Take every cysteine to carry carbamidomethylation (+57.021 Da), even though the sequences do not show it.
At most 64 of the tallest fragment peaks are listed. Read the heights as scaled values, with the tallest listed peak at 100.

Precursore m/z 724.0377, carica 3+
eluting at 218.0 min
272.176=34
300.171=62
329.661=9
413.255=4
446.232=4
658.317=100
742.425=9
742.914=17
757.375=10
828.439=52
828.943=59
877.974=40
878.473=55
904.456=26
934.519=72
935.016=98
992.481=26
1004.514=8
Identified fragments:
446.232: y5
658.317: y7 +PD
329.661: y7++
757.375: y8 +V
904.456: y9 +F
1004.514: b9
Ranking:
* YIQTVWGVGYVFVPDGNAGK	90%
Monoisotopic mass: 2169.0895 Da
Share of listed intensity explained: 23%
Backbone bonds with an ion: 5 of 19
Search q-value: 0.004
From protein: DNA-binding dual transcriptional regulator OmpR (ompR, Q88R87)
Neutral mass: 2169.091 Da
Stretches of unproven order: Y1-G9, Y10-V11, P14-D15, G16-K20

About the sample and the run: Organism: Pseudomonas putida KT2440. Sample conditions: strain: PaW85 (KT2440 isogenic); material: whole cells; genotype: rluA deletion; medium: M9 glucose + casamino acids; time: mid-log phase. Peptides were produced with trypsin as the protease. The mass spectrometer used for acquisition was LTQ Orbitrap XL.